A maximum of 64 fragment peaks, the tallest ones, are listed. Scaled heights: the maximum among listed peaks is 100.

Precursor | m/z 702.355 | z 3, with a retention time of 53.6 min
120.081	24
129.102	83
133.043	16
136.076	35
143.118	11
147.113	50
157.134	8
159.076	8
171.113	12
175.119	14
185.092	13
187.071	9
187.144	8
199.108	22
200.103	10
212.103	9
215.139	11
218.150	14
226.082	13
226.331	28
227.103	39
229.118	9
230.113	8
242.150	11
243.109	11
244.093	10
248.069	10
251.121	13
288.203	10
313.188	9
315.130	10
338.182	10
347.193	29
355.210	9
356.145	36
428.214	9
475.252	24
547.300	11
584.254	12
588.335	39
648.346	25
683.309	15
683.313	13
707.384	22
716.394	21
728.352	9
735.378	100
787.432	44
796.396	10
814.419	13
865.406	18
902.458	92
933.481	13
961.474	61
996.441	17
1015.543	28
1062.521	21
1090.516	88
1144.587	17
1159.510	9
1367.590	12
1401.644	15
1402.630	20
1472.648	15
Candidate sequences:
  VRQYTSPEEIDAQLQAEK (high)
Formula: C90H145N25O33 | Backbone bonds with an ion: 12 of 17 | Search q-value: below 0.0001 | Source protein: 28 kDa heat- and acid-stable phosphoprotein (Pdap1, Q62785) | Protein positions: 14-31 | Organism: Rattus norvegicus | Neutral mass: 2104.043 Da | Stretches of unproven order: V1-Y4, P7-E8, A16-E17
Identified fragments:
* 735.378 = b6
* 902.458 = y8
* 1090.516 = b9
* 129.102 = y1-H2O
* 961.474 = b8
* 147.113 = y1
* 787.432 = y7
* 227.103 = internal-PE
* 588.335 = y5
* 356.145 = internal-PEE
* 136.076 = imm Y
* 347.193 = y3
* 1015.543 = y9
* 648.346 = b5
* 120.081 = b2-NH3++
* 475.252 = y4
* 707.384 = a6
* 199.108 = internal-PE-CO
* 1062.521 = a9
* 716.394 = y6
* 1144.587 = y10
* 933.481 = a8
* 814.419 = b7-H2O
* 185.092 = internal-SP
* 584.254 = internal-PEEID
* 547.300 = b4
* 242.150 = internal-QL
* 315.130 = internal-DAQ
* 200.103 = internal-AQ
* 187.071 = internal-DA
* 428.214 = internal-IDAQ
* 229.118 = internal-ID
* 313.188 = internal-AQL
* 159.076 = internal-DA-CO

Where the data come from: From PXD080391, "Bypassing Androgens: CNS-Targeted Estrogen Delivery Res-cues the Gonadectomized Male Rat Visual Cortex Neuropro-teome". In terms of species, the sample is from Rattus norvegicus. Recorded for this sample: strain: Brown Norway; material: visual cortex. Protein cleavage by trypsin. The instrument in this experiment was Orbitrap Exploris 480.